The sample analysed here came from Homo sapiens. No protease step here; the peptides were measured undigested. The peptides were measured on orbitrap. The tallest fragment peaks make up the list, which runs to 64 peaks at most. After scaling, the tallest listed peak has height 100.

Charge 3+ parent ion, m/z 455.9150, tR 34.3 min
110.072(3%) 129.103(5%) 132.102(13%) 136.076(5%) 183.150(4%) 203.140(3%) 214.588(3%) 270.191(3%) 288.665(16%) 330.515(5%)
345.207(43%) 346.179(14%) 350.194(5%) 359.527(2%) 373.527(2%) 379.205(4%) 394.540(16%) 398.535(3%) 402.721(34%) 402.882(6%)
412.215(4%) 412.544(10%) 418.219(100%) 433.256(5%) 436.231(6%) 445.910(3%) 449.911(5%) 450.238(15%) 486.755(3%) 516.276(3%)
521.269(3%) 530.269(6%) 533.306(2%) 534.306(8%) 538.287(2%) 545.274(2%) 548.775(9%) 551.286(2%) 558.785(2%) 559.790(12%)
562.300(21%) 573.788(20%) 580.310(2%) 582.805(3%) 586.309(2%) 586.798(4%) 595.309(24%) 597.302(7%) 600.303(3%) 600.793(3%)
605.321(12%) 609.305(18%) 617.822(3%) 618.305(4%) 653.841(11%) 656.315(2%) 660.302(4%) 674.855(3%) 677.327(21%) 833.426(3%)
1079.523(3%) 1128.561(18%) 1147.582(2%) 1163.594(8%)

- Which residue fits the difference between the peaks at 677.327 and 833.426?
  A residue mass of 156.101, that of arginine (R), matches the observed gap of 156.099.

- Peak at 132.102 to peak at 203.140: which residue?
  Delta = 71.038; match: alanine (A) (residue mass 71.037).

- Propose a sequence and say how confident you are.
  RLYEDRRSSAL
Assignment confidence: very high

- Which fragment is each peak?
  132.10 = y1; 136.08 = Imm-Y; 203.14 = y2; 270.19 = b2; 345.21 = y6(2+); 402.72 = y7(2+); 433.26 = b3; 449.91 = precursor-H2O(3+); 450.24 = precursor-NH3(3+); 486.76 = b7-NH3(2+); 516.28 = y5-NH3; 530.27 = b8-NH3(2+); 533.31 = y5; 534.31 = a4; 545.27 = b4-NH3; 548.78 = y9(2+); 562.30 = b4; 573.79 = b9-NH3(2+); 605.32 = y10(2+); 609.31 = b10-NH3(2+); 617.82 = b10(2+); 660.30 = b5-NH3; 677.33 = b5; 833.43 = b6; 1079.52 = y9-NH3; 1163.59 = b9

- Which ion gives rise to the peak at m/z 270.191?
  It is b2 at m/z 270.191: the first 2 residues (RL), charge 1+.

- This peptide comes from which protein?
  Ankyrin repeat and SOCS box protein 2 (ASB2, Q96Q27), residues 405 to 415.

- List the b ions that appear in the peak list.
  b2, b3, b4, b5, b6, b9 and b10.